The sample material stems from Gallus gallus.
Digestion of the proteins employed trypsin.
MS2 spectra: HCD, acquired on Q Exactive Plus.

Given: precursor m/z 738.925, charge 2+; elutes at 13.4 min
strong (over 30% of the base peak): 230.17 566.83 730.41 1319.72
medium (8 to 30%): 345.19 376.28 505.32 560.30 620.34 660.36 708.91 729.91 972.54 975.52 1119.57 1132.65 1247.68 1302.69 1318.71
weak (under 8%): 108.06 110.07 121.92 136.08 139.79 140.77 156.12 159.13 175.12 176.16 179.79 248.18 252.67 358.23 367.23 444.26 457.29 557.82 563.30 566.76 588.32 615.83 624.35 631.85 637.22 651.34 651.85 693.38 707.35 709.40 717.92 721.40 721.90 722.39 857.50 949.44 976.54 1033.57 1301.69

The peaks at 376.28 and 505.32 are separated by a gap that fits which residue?
Peak-to-peak difference 129.04; matches glutamate (E), residue mass 129.04.

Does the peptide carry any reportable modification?
Yes. To be listed: a TMT 6/10/11-plex tag on the N-terminus and a TMT 6/10/11-plex tag on K9.

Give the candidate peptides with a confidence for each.
[TMT6plex]-DVSGLRDEK[TMT6plex]
Certainty: 98%

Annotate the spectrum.
566.83 y8++, 730.41 precursor-NH3++, 230.17 tag ion, 729.91 precursor-H2O++, 505.32 y2, 345.19 b1, 972.54 b7, 376.28 y1, 1132.65 y8, 620.34 y3, 557.82 y8-H2O++, 1033.57 y7, 588.32 b4, 857.50 b6, 444.26 b2

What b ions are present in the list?
b1, b2, b4, b6 and b7.

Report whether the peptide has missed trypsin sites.
1 altogether: after R6.